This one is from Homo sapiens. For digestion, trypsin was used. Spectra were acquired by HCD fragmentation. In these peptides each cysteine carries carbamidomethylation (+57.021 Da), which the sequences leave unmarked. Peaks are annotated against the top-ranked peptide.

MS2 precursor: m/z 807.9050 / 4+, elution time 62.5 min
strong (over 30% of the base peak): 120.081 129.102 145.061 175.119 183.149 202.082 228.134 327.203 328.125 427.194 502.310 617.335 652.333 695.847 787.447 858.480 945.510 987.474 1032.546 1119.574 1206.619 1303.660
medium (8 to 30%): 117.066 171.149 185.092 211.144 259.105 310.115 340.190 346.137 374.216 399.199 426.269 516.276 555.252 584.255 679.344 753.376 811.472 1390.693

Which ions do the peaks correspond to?
175.119 is y1, 374.216 is y3, 502.310 is y4, 617.335 is y5, 787.447 is y7, 858.480 is y8, 945.510 is y9, 1032.546 is y10, 1119.574 is y11, 1303.660 is y13, 652.333 is y13++, 1390.693 is y14, 695.847 is y14++, 987.474 is y19++, 145.061 is b2, 202.082 is b3, 259.105 is b4, 346.137 is b5, 328.125 is b5-H2O, 427.194 is b6-H2O, 555.252 is b8-H2O, 117.066 is a2, 183.149 is int PL-CO, 185.092 is int SP, 211.144 is int PL, 228.134 is int VGA, 327.203 is int VGAV, 584.255 is int PLEED

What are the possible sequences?
SGGGSVGAVVVKQEPLEEDSPSSSSAGLDKAQR
Estimated confidence: 99%

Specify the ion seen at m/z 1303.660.
At m/z 1303.660: y13, corresponding to the last 13 residues (PSSSSAGLDKAQR), charge 1+.